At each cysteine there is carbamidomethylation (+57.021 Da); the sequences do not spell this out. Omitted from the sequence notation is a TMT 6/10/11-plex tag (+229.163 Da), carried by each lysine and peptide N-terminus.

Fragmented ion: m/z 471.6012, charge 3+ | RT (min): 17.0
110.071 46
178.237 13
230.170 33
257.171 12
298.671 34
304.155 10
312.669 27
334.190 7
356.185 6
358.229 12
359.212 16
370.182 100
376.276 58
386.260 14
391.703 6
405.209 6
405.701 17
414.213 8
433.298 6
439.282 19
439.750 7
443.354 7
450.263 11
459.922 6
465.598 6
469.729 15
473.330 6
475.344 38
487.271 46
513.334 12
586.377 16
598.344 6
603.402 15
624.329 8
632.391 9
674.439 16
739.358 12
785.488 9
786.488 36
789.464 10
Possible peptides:
1) EQHDAQVK [99%]
Chemical formula: C55[13C]8H103N15[15N]2O19
Backbone bonds with an ion: 7 of 7
Protein's organism: Felis catus
Annotated peaks:
370.182,b(4)^2
376.276,y(1)
487.271,b(2)
110.071,Imm-H
475.344,y(2)
230.170,tag ion
312.669,b(3)^2
405.701,b(5)^2
586.377,y(3)-17
674.439,y(4)
359.212,b(1)
603.402,y(3)
469.729,b(6)^2
739.358,b(4)
304.155,b(3)-17^2
789.464,y(5)
624.329,b(3)
465.598,prec-18^3

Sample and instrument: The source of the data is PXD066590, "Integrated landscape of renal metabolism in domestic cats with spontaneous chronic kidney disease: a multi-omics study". The origin of the sample is Felis catus. Recorded for this sample: material: kidney medulla. Digestion enzyme: trypsin. The peptides were measured on Orbitrap Fusion Lumos.